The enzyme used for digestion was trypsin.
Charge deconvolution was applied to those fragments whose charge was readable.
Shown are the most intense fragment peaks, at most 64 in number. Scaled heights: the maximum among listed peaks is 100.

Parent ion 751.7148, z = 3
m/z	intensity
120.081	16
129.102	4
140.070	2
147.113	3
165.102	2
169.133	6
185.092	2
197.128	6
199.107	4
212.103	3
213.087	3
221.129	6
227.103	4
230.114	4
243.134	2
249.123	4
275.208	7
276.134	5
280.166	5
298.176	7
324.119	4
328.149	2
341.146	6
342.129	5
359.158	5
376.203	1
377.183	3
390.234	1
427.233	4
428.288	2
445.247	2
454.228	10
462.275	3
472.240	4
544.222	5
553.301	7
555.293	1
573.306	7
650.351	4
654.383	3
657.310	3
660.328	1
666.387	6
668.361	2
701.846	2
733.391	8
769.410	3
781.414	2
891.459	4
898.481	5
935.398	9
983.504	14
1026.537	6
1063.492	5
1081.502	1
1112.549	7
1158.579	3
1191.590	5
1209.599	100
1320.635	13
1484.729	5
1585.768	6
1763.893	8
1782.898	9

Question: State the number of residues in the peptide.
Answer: 19 residues.

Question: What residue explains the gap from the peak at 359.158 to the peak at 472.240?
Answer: The peaks are 113.082 apart, matching leucine or isoleucine (L/I) with residue mass 113.084.

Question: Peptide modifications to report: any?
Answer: No, there is none to report.

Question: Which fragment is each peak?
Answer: y(1) 147.113; y(2) 275.208; y(3) 390.234; y(4) 553.301; y(5) 666.387; y(6) 781.414; y(8) 983.504; y(9) 1112.549; y(10) 1209.599; y(12) 1484.729; y(13) 1585.768; y(15)++ 891.459; b(2) 230.114; b(3) 359.158; b(4) 472.240; b(6) 668.361; b(7) 769.410; y(1)-H2O 129.102; y(10)-H2O 1191.590; y(11)-NH3 1320.635; y(11)-H2O++ 660.328; y(15)-H2O 1763.893; b(2)-H2O 212.103; b(2)-NH3 213.087; b(3)-H2O 341.146; b(3)-NH3 342.129; b(4)-H2O 454.228; b(6)-H2O 650.351; b(9)-H2O 1026.537; internal PV-CO 169.133; internal PV 197.128; internal PE-CO 199.107; internal TF-CO 221.129; internal PE 227.103; internal EL 243.134; internal TF 249.123; internal FQ 276.134; internal PVT-H2O 280.166; internal PVT 298.176; internal PET 328.149; internal TFQ 377.183; internal PVTF 445.247; internal PETTD 544.222; internal PVTFQ 573.306; internal PETTDI 657.310; immonium F 120.081

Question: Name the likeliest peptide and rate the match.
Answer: QTELPVTFQPETTDIYDKK, very high

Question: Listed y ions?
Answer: y1, y2, y3, y4, y5, y6, y8, y9, y10, y12, y13 and y15.

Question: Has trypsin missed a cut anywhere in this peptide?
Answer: Number missed: 1, directly after K18.

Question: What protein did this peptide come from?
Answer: Ras GTPase-activating-like protein IQGAP1 (LOC113496366, A0A7E5VSN3, Trichoplusia ni), residues 121 to 139.